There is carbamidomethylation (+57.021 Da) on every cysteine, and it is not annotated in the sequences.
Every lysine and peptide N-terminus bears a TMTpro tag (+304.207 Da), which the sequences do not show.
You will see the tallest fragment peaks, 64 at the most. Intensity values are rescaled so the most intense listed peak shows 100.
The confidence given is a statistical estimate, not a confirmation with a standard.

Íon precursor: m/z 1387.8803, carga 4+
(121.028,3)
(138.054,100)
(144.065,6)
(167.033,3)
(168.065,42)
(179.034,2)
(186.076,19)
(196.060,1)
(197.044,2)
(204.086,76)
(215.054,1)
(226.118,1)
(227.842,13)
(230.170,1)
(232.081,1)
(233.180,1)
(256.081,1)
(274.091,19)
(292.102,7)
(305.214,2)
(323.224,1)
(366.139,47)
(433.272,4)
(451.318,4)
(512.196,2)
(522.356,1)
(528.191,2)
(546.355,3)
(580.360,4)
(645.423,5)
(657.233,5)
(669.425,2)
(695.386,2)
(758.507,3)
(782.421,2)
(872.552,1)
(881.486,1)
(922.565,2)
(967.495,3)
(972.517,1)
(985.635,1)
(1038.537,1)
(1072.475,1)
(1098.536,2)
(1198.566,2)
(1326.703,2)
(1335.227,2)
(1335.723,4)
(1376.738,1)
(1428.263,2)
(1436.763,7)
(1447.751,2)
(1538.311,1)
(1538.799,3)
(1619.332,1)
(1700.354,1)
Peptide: QLVLN(HexNAc5Hex7Fuc1NeuAc2)LTGNTLCAGGASDEK with an M+1 precursor [fairly high, 90%]
Share of listed intensity explained: 88%; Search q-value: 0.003; Protein's organism: Homo sapiens; Precursor neutral mass: 5547.492 Da (M+1 peak)
Peak identities:
HexNAc fragment	138.054
HexNAc fragment	144.065
HexNAc-2H2O	168.065
HexNAc-H2O	186.076
HexNAc	204.086
NeuAc-H2O	274.091
NeuAc	292.102
tag ion	305.214
HexHexNAc	366.139
b(1)+	433.272
y(1)+	451.318
HexHexNAcFuc	512.196
Hex2HexNAc	528.191
b(2)+	546.355
y(2)+	580.360
b(3)+	645.423
HexHexNAcNeuAc	657.233
y(3)+	695.386
b(4)+	758.507
y(4)+	782.421
b(5)+	872.552
y(7)+	967.495
b(6)+	985.635
y(8)+	1038.537
y(9)+	1198.566
Y0++	1335.227
Y0++ iso1	1335.723
Y1++	1436.763
Y2++	1538.311
Y2++ iso1	1538.799
Y3++	1619.332
Y4++	1700.354

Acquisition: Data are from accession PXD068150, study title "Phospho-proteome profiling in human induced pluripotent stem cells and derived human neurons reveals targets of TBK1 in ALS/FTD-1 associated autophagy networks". The sample comes from Homo sapiens. Experimental condition: method: TMTpro 18-plex, Orbitrap HCD MS2. The peptides result from digestion with trypsin. Which fragmentation method? HCD.